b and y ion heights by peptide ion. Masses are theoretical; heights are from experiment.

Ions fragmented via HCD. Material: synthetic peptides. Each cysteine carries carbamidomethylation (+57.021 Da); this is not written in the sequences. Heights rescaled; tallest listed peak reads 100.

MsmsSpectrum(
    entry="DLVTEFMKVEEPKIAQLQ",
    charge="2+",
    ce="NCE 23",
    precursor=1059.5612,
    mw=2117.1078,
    mz=np.array([147.0764,229.1183,260.1605,328.1867,388.2191,429.2344,459.2562,558.2770,572.3402,705.3454,780.9263,797.4880,830.4368,836.3859,865.9553,895.9715,926.5306,929.9846,945.5057,964.4808,986.5266,1002.0477,1055.5731,1063.5492,1154.6416,1192.5918,1282.7366,1321.6344]),
    h=np.array([28,15,29,15,17,10,25,18,8,29,9,100,10,23,8,22,30,36,11,10,79,33,48,51,37,35,13,50]),
    label=["y1","b2","y2","b3","y3","b4","y4","b5","y5","b6","y13++","y7","b14++","b7","b15++","y15++","y8","b16++","y16++","b8","b17++","y17++","y9","b9","y10","b10","y11","b11"]
)

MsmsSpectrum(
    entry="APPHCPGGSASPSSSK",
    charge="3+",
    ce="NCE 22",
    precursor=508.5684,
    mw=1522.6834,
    mz=np.array([169.0972,234.1448,253.1345,296.6505,332.1690,359.1605,387.6712,404.1958,431.1872,466.7058,481.2329,505.2617,510.2218,561.2482,563.2395,592.2937,663.3308,678.3041,717.3137,726.8304,750.3629,774.3351,807.3843,861.3672,864.4058,932.4043,961.4585]),
    h=np.array([18,2,6,3,2,8,4,2,11,11,16,20,11,5,6,15,10,100,3,10,5,3,4,3,3,2,3]),
    label=["b2","y2","y5++","y6++","y7++","b7++","b8++","y9++","b9++","b10++","y11++","y5","b11++","y12++","b5","y6","y7","y14++","b7","y15++","y8","b8","y9","b9","y10","b10","y11"]
)

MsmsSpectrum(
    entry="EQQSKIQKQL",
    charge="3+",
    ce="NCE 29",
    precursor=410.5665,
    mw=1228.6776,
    mz=np.array([132.1019,258.1085,260.1605,315.2027,379.2502,388.2554,422.7662,485.7694,486.7955,516.3140,549.7988,629.3981,757.4930,844.5251,970.5316]),
    h=np.array([21,9,19,5,24,32,100,6,44,28,6,24,6,4,2]),
    label=["y1","b2","y2","y5++","y6++","y3","y7++","b8++","y8++","y4","b9++","y5","y6","y7","b8"]
)

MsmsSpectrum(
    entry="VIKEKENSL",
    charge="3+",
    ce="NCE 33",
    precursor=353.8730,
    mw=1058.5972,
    mz=np.array([132.1019,213.1598,219.1339,424.2296,470.2973,590.3144,719.3570,847.4520]),
    h=np.array([100,29,28,20,8,14,28,33]),
    label=["y1","b2","y2","y7++","b4","y5","y6","y7"]
)

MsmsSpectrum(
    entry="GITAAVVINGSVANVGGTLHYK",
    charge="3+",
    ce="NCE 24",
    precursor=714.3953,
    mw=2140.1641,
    mz=np.array([147.1128,171.1128,272.1605,310.1761,343.1976,388.2085,414.2347,447.2350,494.7642,513.3031,530.2827,560.3191,612.3715,651.8437,708.8651,718.3882,725.4556,765.4072,775.4097,814.9414,864.4756,874.4781,899.9941,935.5127,986.0366,988.5211,1059.5582,1158.6266,1245.6586,1302.6801,1416.7230,1529.8070]),
    h=np.array([2,20,20,5,22,2,20,4,2,19,3,2,8,8,30,3,1,55,23,100,77,5,74,36,46,10,15,4,1,7,7,3]),
    label=["y1","b2","b3","y2","b4","y7++","b5","y3","y9++","b6","y10++","y4","b7","y13++","y14++","y6","b8","y15++","y7","y16++","y17++","y8","y18++","y19++","y20++","y9","y10","y11","y12","y13","y14","y15"]
)

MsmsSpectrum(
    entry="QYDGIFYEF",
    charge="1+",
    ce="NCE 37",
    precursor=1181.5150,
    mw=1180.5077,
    mz=np.array([166.0863,292.1292,407.1561,458.1922,464.1776]),
    h=np.array([36,75,29,44,100]),
    label=["y1","b2","b3","y3","b4"]
)

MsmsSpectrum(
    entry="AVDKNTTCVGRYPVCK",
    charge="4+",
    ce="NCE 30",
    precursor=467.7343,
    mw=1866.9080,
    mz=np.array([136.0755,147.1128,171.1128,307.1435,440.2289,489.7631,503.2646,528.2658,528.2776,566.6081,569.7784,599.6309,620.3022,629.3253,666.3279,670.8261,727.8476,879.4506]),
    h=np.array([39,24,37,42,31,36,13,35,35,100,85,28,25,13,19,31,70,16]),
    label=["Y immonium","y1","b2","y2","y7++","y8++","y4","y13+++","b5","y14+++","y9++","y15+++","y10++","b6","y5","y11++","y12++","y7"]
)

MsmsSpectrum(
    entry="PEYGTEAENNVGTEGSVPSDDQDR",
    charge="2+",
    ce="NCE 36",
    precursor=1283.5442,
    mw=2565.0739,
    mz=np.array([175.1190,227.1026,390.1660,418.2045,447.1874,533.2314,677.2777,735.2904,748.3148,832.3431,931.4116,1018.4436,1075.4651,1105.4432,1204.5077,1204.5117,1305.5553,1362.5768,1362.5808,1461.6453,1575.6881,1818.7737]),
    h=np.array([24,32,11,41,4,36,8,4,4,100,8,8,19,2,11,11,4,37,37,13,3,3]),
    label=["y1","b2","b3","y3","b4","y4","b6","y6","b7","y7","y8","y9","y10","b10","y11","b11","y12","y13","b13","y14","y15","y17"]
)

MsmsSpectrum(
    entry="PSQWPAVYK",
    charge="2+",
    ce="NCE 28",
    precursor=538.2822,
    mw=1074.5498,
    mz=np.array([147.1128,185.0921,310.1761,313.1506,409.2445,446.2398,480.2816,489.7558,499.2299,577.3344,667.3198,763.4138,766.3882,891.4723,929.4516,978.5043]),
    h=np.array([36,44,48,47,5,19,5,6,29,100,10,80,25,40,7,77]),
    label=["y1","b2","y2","b3","y3","y7++","y4","y8++","b4","y5","b6","y6","b7","y7","b8","y8"]
)